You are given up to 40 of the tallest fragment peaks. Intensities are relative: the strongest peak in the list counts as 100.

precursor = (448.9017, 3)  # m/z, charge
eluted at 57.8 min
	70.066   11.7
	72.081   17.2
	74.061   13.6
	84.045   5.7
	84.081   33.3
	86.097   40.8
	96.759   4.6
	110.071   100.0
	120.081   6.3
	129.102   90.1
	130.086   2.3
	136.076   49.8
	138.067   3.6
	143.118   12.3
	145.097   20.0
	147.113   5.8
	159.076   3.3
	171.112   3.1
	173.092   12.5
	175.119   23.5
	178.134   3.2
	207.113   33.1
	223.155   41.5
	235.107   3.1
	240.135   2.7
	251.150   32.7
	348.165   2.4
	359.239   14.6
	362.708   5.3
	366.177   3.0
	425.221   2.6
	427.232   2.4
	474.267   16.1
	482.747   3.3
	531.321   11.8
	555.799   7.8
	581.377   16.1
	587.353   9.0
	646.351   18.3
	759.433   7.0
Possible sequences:
#1 AYKEEHIDLAR, probability 0.99
Modifications: none
Formula: C59H93N17O19
Calculated monoisotopic mass: 1343.6834 Da
Intensity explained: 61%
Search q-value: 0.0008
Protein match: C-1-tetrahydrofolate synthase, cytoplasmic (TRIADDRAFT_49681, B3RLI4)
Order not shown by the fragments: K3-E4, L9-A10
What each peak is: y1 at 175.119, y3 at 359.239, y4 at 474.267, y5 at 587.353, y6²⁺ at 362.708, y7²⁺ at 427.232, y9²⁺ at 555.799, y10³⁺ at 425.221, b2 at 235.107, y8-H2O²⁺ at 482.747, a2 at 207.113, HI-CO internal at 223.155, HI internal at 251.150, HID internal at 366.177, immonium E-H2O at 84.045, immonium K-NH3 at 84.081, immonium L/I at 86.097, immonium H at 110.071, immonium Y at 136.076

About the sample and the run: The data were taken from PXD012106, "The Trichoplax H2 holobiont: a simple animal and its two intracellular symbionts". The sample was obtained from Trichoplax sp. H2. The sample: material: whole animals. Digestion: trypsin. Mass spectrometer: Q Exactive. Fragmentation method: HCD.